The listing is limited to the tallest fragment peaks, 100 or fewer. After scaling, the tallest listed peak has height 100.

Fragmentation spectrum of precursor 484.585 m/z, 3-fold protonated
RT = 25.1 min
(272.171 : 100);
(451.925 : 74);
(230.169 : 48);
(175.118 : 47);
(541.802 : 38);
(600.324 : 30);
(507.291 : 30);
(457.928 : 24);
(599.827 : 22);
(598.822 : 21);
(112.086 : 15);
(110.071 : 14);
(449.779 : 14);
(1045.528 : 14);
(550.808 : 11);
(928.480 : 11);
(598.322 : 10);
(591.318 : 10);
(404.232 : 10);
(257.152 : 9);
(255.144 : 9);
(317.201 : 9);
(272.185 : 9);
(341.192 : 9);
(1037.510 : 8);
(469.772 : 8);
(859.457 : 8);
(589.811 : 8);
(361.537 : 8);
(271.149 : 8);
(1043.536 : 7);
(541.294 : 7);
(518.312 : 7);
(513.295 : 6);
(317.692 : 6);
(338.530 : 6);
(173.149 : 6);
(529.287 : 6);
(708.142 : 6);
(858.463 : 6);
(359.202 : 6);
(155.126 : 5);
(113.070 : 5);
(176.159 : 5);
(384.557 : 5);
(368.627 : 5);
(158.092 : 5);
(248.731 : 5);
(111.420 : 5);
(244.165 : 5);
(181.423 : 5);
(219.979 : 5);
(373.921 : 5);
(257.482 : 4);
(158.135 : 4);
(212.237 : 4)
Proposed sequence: [TMT6plex]-SSHK[TMT6plex]DS[Phospho]PR (99%)
Theoretical neutral mass: 1450.7335 Da; Cleavages seen: 7 of 7; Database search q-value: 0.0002; Observed mass: 1450.733 Da
Marked peaks:
immonium H	110.071
immonium R-NH3	112.086
y1-NH3	158.092
y1	175.118
tag ion	230.169
y2-NH3	255.144
b3++	271.149
y2	272.171
b1	317.201
y3-H3PO4	341.192
b2	404.232
b4++	449.779
prec-H3PO4+++	451.925
b5++	507.291
a3	513.295
b3	541.294
b6-H3PO4++	541.802

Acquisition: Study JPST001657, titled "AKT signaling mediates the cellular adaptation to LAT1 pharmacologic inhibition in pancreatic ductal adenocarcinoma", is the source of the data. Species sampled: Homo sapiens. The digest was prepared with trypsin. MS instrument: Q Exactive.